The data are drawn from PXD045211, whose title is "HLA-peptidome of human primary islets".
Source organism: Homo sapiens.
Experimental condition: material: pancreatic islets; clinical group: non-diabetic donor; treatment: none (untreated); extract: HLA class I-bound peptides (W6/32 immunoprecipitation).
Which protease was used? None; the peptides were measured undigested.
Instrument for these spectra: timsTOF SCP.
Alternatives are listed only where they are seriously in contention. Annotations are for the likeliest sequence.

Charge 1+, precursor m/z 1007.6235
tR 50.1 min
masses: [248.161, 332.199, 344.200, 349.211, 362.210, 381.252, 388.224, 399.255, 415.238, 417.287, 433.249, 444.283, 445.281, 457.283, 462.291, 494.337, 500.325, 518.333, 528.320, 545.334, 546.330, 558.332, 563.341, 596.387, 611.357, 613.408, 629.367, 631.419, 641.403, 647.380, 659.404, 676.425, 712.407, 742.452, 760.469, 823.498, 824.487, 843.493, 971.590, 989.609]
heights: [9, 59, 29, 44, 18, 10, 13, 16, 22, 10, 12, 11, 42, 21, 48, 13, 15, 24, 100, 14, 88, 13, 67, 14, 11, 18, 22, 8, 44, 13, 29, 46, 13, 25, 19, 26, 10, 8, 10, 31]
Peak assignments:
y2 248.161
y3 349.211
y4 462.291
y5 563.341
y6 676.425
y7 823.498
b3 332.199
b4 445.281
b5 546.330
b6 659.404
b7 760.469
y4-H2O 444.283
y5-H2O 545.334
b5-H2O 528.320
b6-H2O 641.403
b7-H2O 742.452
b8-H2O 843.493
a4 417.287
a5 518.333
a6 631.419
prec-H2O 989.609
int FLT-H2O 344.200
int FLT 362.210
Best match: ALFLTLTTK
Probability: 99%
Error: +9.9 ppm | Intensity explained: 77% | Protein: Cytochrome c oxidase subunit 2 (MT-CO2, P00403) | Location: 41-49 | Protein's organism: Homo sapiens | Order not shown by the fragments: A1-L2, T8-K9